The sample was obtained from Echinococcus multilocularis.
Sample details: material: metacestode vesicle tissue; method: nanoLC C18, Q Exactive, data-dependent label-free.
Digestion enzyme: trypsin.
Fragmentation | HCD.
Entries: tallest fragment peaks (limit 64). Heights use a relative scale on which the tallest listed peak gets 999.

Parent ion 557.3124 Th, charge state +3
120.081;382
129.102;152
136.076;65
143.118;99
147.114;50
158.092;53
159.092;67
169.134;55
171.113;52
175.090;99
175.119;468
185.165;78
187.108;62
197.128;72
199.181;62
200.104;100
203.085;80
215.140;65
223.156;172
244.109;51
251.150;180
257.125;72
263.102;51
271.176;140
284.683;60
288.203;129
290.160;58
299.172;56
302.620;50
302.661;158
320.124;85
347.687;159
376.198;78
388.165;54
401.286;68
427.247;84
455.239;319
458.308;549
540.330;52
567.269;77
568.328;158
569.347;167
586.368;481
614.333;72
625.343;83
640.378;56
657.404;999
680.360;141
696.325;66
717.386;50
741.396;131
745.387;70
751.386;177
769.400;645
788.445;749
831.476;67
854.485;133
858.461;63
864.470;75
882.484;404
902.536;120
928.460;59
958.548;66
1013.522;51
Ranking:
  HIGFLGSGLMAQGIIR - firm, 99%
PTMs: none
Elemental formula: C75H124N22O19S
Error: +1.2 ppm
Explained intensity: 79%
Bond coverage: 13 of 15
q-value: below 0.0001
Protein match: Pyrroline-5-carboxylate reductase (EmuJ_000233100, A0A087W1J1)
Protein positions: 17-32
Order not fixed by the main ion series: H1-I2, G3-F4
Identified fragments: 175.12: y1; 288.20: y2; 401.29: y3; 458.31: y4; 586.37: y5; 657.40: y6; 788.45: y7; 958.55: y9; 251.15: b2; 455.24: b4; 568.33: b5; 625.34: b6; 769.40: b8; 882.48: b9; 1013.52: b10; 158.09: y1-NH3; 271.18: y2-NH3; 569.35: y5-NH3; 640.38: y6-NH3; 290.16: b3-H2O; 347.69: b7-H2O^2; 751.39: b8-H2O; 376.20: b8-H2O^2; 864.47: b9-H2O; 223.16: a2; 427.25: a4; 540.33: a5; 854.49: a9; 143.12: IG-CO internal; 171.11: IG internal; 175.09: MA-CO internal; 200.10: AQ internal; 203.09: MA internal; 257.13: AQG internal; 299.17: QGI internal; 388.17: MAQG internal; 120.08: imm. F